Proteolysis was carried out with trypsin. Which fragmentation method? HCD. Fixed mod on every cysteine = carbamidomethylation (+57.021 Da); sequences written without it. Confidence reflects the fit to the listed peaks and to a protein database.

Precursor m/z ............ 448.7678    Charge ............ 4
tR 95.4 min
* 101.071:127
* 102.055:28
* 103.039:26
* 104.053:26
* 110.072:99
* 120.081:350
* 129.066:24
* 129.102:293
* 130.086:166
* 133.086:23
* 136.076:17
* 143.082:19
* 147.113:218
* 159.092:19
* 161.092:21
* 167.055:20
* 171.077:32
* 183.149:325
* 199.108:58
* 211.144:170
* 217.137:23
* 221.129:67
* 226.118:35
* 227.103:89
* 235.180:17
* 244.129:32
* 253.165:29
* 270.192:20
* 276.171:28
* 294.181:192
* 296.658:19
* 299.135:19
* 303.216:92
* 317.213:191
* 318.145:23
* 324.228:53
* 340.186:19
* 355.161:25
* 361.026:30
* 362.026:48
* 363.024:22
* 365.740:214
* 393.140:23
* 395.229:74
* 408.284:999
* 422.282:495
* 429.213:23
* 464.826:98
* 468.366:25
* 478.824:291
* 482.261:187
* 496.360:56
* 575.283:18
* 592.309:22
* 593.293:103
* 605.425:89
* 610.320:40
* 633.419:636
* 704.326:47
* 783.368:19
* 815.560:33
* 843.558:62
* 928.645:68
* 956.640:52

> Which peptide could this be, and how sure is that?
LRLLHPIIPEQSTFK
Reliability: 99%

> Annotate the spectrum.
y1	147.113
y2	294.181
y3	395.229
y4	482.261
y5	610.320
b2	270.192
b4	496.360
b5	633.419
b5++	317.213
b6++	365.740
b7	843.558
b7++	422.282
b8	956.640
b8++	478.824
y1-H2O	129.102
y1-NH3	130.086
y2-H2O	276.171
y5-H2O	592.309
y5-NH3	593.293
y5-H2O++	296.658
b2-NH3	253.165
a4	468.366
a5	605.425
a7	815.560
a8	928.645
internal-PI-CO	183.149
internal-PE-CO	199.108
internal-PI	211.144
internal-PE	227.103
internal-PII	324.228
internal-IPE	340.186
internal-PEQ	355.161
imm. Q	101.071
imm. E	102.055
imm. H	110.072
imm. F	120.081